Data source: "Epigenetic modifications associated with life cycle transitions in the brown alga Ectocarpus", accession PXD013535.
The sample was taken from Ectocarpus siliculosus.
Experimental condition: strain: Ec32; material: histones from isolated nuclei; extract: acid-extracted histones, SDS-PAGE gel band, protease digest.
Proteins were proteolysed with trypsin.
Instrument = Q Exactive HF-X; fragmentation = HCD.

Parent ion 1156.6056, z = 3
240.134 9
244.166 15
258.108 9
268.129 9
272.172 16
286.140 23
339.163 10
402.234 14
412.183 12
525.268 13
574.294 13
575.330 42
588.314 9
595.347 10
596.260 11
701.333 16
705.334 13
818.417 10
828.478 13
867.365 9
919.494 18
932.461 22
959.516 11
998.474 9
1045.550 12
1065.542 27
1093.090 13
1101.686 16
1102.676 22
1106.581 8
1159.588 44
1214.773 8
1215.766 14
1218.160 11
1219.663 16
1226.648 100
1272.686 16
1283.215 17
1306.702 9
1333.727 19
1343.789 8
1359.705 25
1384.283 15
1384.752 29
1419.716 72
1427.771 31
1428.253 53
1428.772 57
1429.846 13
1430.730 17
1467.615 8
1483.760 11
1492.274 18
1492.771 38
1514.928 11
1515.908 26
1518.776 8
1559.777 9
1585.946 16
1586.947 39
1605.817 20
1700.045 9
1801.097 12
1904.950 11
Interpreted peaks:
y(6) 701.333
y(16)^2 919.494
y(19)^2 +FTV 1093.090
y(22)^2 +PAV 1226.648
y(23)^2 +L 1283.215
y(24)^2 +T 1333.727
y(26)^2 +ST 1427.771
y(27)^2 +E 1492.274
b(3) +EGV 286.140
b(14) 1430.730
y(22)-NH3^2 1218.160
y(27)-NH3^2 1483.760
b(3)-H2O 268.129
b(4)-H2O 339.163
b(6)-H2O 596.260
b(10)-H2O 998.474
int. PDVVN 525.268
y(27)^2+i 1492.771
Rank 1: EGVAQESTTLPAVFTVPIRPDVVNFVHTNMAK
Estimated probability: 90%
Modifications: none
Formula: C155H247N41O47S
Calculated mass: 3466.7919 Da
Matched intensity: 31%
Protein's organism: Ectocarpus siliculosus
Neutral mass: 3466.795 Da
Residues the ladder does not order: E1-V3, A4-Q5, S7-T8, P11-V13, T15-V16, P17-V26, H27-K32